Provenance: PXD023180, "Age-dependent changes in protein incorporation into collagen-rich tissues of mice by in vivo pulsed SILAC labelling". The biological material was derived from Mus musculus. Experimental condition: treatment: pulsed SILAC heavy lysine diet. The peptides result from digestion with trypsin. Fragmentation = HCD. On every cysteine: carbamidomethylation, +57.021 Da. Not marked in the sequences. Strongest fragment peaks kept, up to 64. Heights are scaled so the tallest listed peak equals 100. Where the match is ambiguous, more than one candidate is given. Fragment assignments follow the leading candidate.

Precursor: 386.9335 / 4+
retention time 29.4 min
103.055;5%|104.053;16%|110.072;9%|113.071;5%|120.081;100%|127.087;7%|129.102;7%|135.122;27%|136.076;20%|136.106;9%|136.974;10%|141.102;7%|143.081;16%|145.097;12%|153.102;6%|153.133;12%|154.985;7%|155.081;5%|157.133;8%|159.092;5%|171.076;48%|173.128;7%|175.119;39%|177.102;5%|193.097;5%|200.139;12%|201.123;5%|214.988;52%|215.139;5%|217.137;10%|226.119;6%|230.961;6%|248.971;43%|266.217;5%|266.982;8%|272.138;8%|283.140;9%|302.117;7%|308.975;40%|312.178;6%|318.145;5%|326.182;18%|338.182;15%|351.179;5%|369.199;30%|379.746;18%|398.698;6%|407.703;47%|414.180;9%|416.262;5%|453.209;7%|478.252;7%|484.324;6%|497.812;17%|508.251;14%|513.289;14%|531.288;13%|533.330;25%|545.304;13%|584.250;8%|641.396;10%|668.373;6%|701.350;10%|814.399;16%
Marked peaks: 175.119 -> y1 +R | 312.178 -> y2 +H | 369.199 -> y3 +G | 701.350 -> y6 +GM(ox)K | 351.179 -> y6 2+ | 814.399 -> y7 +P(ox) | 407.703 -> y7 2+ | 272.138 -> y7 3+ | 155.081 -> b2 +GP | 226.119 -> b3 +A | 283.140 -> b4 +G | 414.180 -> b5 +M | 584.250 -> b7 +P(ox)G | 127.087 -> a2 | 302.117 -> internal-GMP(ox) | 318.145 -> internal-P(ox)GF | 104.053 -> immonium M | 110.072 -> immonium H | 120.081 -> immonium F
Ranking:
#1 GPAGMP(ox)GFP(ox)GM(ox)KGHR 0.70